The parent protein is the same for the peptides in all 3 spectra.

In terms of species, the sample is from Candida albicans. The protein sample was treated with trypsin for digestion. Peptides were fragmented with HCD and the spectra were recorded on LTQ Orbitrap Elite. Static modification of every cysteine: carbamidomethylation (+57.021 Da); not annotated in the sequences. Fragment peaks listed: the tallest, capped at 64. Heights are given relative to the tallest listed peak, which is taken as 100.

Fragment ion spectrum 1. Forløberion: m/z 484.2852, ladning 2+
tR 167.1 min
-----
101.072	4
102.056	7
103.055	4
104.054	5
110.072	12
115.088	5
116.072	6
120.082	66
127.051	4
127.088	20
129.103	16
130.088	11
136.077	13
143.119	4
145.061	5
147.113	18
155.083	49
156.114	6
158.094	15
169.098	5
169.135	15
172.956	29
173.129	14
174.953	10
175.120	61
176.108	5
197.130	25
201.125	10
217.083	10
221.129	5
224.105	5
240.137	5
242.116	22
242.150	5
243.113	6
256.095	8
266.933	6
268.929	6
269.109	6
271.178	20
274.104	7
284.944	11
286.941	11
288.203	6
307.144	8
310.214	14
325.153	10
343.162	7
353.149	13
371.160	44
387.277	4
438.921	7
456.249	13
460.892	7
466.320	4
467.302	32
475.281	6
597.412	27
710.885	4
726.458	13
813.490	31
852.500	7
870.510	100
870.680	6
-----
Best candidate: PGSEIPVLR
Reliability: 99%
Other candidates: n/a
Fragment matches:
102.056  immonium E
127.051  GS-H2O internal
127.088  a2
145.061  GS internal
155.083  b2
158.094  y1-NH3
169.135  PV-CO internal
175.120  y1
197.130  PV internal
217.083  SE internal
224.105  b3-H2O
242.116  b3
256.095  GSE-H2O internal
271.178  y2-NH3
274.104  GSE internal
288.203  y2
310.214  IPV internal
343.162  a4
353.149  b4-H2O
371.160  b4
387.277  y3
466.320  y4-H2O
467.302  y4-NH3
475.281  p-H2O++
597.412  y5
726.458  y6
813.490  y7
852.500  y8-H2O
870.510  y8

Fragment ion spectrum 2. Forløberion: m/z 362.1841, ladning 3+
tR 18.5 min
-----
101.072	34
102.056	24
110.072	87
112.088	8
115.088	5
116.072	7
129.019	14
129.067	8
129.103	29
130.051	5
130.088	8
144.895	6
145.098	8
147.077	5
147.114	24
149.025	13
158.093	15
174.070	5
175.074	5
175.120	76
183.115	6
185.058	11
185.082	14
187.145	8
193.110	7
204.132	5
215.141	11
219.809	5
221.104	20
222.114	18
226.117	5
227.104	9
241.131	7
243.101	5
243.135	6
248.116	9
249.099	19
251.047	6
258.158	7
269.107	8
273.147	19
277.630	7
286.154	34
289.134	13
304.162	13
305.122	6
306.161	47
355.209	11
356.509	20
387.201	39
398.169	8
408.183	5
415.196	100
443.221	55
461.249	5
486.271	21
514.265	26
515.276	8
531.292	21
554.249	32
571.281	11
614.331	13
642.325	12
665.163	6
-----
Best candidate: REEVQHMR
Reliability: 99%
Other candidates: n/a
Fragment matches:
101.072  immonium Q
102.056  immonium E
110.072  immonium H
112.088  immonium R-NH3
158.093  y1-NH3
175.120  y1
222.114  y3++
258.158  a2
269.107  HM internal
277.630  y4-NH3++
286.154  b2
289.134  y2-NH3
306.161  y2
356.509  p-NH3+++
387.201  a3
398.169  b3-NH3
415.196  b3
443.221  y3
486.271  a4
514.265  b4
554.249  y4-NH3
571.281  y4
614.331  a5
642.325  b5

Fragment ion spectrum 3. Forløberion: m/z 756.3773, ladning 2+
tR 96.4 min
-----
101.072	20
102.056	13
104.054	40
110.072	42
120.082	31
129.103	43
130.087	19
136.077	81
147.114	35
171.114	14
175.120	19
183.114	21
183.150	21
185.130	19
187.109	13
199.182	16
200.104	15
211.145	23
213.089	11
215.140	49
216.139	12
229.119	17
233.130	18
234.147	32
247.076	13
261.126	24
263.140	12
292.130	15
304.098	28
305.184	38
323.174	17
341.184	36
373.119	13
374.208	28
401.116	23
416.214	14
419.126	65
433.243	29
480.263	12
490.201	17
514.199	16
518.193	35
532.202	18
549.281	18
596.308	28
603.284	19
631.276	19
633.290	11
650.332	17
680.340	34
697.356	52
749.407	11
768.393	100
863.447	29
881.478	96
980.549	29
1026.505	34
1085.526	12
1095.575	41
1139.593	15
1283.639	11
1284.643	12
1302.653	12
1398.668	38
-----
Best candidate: IN(+0.98)GMDVLATYQASK
Reliability: 99%
Other candidates: n/a
Fragment matches:
101.072  immonium Q
104.054  immonium M
129.103  y1-H2O
130.087  y1-NH3
136.077  immonium Y
147.114  y1
185.130  LA internal
200.104  QA internal
229.119  b2
234.147  y2
247.076  MD internal
292.130  YQ internal
304.098  N(+0.98)GM internal
305.184  y3
416.214  y4-NH3
419.126  N(+0.98)GMD internal
433.243  y4
514.199  b5-H2O
596.308  y5
603.284  a6
631.276  b6
697.356  y6
768.393  y7
881.478  y8
980.549  y9
1095.575  y10
1283.639  y12
1284.643  y12 iso1
1398.668  y13

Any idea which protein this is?
Pyruvate dehydrogenase E1 component subunit alpha (PDA1, Q5A0Z9).

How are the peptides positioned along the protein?
INGMDVLATYQASK (254-267), REEVQHMR (304-311), PGSEIPVLR (373-381).

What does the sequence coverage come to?
The peptides include 31 of the 401 residues of the protein (8%).